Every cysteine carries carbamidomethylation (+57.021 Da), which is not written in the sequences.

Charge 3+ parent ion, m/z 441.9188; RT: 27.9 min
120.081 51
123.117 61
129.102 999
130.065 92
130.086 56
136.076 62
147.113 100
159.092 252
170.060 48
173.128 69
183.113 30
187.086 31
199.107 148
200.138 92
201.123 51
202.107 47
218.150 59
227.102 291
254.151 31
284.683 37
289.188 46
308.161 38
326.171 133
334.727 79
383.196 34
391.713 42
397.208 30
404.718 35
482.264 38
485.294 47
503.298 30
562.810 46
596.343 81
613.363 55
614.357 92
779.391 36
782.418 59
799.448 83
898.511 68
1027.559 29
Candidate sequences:
* AKPEVWQT[Dehydrated]LAAK 85%
* something unlisted 15%
Molecular formula: C62H98N16O16; Calculated monoisotopic mass: 1322.7347 Da; Precursor error: -0.1 ppm; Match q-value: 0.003; Taxon: Escherichia coli; Precursor neutral mass: 1322.735 Da
What each peak is: 147.113 y1, 218.150 y2, 289.188 y3, 613.363 y6, 799.448 y7, 898.511 y8, 1027.559 y9, 562.810 y10 2+, 200.138 b2, 129.102 y1-H2O, 130.086 y1-NH3, 201.123 y2-NH3, 596.343 y6-NH3, 782.418 y7-NH3, 391.713 y7-NH3 2+, 183.113 b2-NH3, 254.151 b5-H2O 2+, 308.161 PEV-H2O internal, 326.171 PEV internal, 159.092 imm(W)

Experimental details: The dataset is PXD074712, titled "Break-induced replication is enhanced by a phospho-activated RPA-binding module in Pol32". Species listed for the study: Escherichia coli and Saccharomyces cerevisiae. Conditions of this sample: material: recombinant Trx-Pol32 RBM (aa 248-264) fusion protein expressed in E. coli; treatment: in vitro kinase reaction with TAP-tagged Rim11. The digest was prepared with trypsin. Acquired on Orbitrap Exploris 480 with HCD.